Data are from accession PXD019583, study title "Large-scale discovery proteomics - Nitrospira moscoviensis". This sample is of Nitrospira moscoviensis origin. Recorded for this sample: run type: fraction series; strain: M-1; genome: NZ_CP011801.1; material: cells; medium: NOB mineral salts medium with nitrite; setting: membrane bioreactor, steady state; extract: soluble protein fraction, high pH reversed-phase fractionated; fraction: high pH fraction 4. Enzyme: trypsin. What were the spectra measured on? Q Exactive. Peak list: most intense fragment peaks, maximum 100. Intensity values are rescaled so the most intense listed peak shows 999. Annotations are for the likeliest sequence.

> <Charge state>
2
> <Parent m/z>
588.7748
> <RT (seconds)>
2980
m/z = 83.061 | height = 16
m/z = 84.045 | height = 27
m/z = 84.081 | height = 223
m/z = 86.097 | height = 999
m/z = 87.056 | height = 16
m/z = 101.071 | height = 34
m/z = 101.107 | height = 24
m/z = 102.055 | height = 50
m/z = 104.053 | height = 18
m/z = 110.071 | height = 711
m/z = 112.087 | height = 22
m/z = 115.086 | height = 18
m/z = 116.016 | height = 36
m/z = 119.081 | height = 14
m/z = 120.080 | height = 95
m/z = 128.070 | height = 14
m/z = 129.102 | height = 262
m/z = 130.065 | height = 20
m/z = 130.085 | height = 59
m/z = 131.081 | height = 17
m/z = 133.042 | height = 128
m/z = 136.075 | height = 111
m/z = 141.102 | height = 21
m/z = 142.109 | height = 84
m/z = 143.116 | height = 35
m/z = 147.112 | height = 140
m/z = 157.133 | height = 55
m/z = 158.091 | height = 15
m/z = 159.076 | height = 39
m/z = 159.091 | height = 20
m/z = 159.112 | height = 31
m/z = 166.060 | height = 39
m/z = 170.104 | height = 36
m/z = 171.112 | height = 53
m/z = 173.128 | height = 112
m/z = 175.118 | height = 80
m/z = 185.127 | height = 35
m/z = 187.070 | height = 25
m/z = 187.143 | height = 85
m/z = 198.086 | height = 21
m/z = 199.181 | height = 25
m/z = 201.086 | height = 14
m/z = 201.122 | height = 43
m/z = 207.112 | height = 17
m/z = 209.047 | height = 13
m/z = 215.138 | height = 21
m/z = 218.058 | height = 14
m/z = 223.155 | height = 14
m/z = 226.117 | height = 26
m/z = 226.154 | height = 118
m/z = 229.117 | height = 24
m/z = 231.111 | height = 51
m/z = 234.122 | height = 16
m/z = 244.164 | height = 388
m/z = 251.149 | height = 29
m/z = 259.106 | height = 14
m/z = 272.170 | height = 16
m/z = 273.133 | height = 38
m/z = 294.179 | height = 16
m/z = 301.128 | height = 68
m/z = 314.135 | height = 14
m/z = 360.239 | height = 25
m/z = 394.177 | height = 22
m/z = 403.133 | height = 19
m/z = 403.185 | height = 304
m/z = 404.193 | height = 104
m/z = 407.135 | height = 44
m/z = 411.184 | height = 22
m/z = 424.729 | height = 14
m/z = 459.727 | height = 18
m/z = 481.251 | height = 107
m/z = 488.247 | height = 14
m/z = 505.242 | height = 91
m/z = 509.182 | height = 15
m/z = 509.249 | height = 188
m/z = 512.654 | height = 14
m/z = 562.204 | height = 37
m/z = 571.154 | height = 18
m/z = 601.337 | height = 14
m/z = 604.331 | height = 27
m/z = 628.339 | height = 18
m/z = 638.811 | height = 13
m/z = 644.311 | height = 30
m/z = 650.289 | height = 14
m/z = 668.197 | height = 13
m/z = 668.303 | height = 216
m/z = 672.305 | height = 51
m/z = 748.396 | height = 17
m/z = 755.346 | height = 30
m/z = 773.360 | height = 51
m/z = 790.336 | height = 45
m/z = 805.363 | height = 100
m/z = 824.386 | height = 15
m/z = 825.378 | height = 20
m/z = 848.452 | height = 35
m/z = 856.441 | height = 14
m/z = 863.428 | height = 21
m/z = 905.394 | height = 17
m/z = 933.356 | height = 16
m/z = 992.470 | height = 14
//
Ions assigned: 84.045 (a1); 84.081 (imm K-17); 86.097 (imm L/I); 101.071 (imm Q); 101.107 (imm K); 110.071 (imm H); 120.080 (imm F); 129.102 (y1-18); 130.085 (y1-17); 133.042 (imm C(cam)); 136.075 (imm Y); 147.112 (y1); 223.155 (internal IH-28); 226.154 (y2-18); 231.111 (a2); 244.164 (y2); 251.149 (internal IH); 259.106 (b2); 273.133 (internal HY-28); 301.128 (internal HY); 394.177 (y6-18^2); 403.185 (y6^2); 404.193 (y3); 459.727 (y7^2); 481.251 (a4); 505.242 (y4); 509.249 (b4); 562.204 (internal HYTC[Carbamidomethyl]); 644.311 (a5); 650.289 (y5-18); 668.303 (y5); 672.305 (b5); 755.346 (b6-18); 773.360 (b6); 805.363 (y6)
ID: [Gln->pyro-Glu]-QFIHYTC[Carbamidomethyl]PK
Confidence: 0.99
Modifications: cyclisation to pyroglutamate on the N-terminus and carbamidomethylation on C7 | Mass error: -7.1 ppm | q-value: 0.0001 | Order taken from the database: Q1-F2